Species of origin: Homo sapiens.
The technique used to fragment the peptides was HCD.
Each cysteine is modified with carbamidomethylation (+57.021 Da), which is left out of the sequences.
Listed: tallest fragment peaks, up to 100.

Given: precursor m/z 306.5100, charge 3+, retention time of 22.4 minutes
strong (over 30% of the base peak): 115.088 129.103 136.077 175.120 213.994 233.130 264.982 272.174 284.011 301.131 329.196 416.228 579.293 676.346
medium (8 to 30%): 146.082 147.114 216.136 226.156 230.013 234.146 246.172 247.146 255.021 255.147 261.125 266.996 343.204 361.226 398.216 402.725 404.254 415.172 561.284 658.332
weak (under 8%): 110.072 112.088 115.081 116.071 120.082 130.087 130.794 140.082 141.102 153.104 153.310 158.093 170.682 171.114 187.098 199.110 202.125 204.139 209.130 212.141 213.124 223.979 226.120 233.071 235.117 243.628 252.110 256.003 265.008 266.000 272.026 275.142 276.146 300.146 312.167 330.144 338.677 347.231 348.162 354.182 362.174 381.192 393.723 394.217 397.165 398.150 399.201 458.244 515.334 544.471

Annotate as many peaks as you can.
175.120	y1
272.174	y2
329.196	y3
416.228	y4
579.293	y5
676.346	y6
338.677	y6^2+
226.120	y6^3+
402.725	y7^2+
158.093	y1-17
255.147	y2-17
312.167	y3-17
398.216	y4-18
399.201	y4-17
561.284	y5-18
658.332	y6-18
393.723	y7-18^2+
226.156	internal-KP
233.130	internal-PY-28
261.125	internal-PY
112.088	R-17 immonium
136.077	Y immonium

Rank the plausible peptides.
1) IKPYSGPR [90%]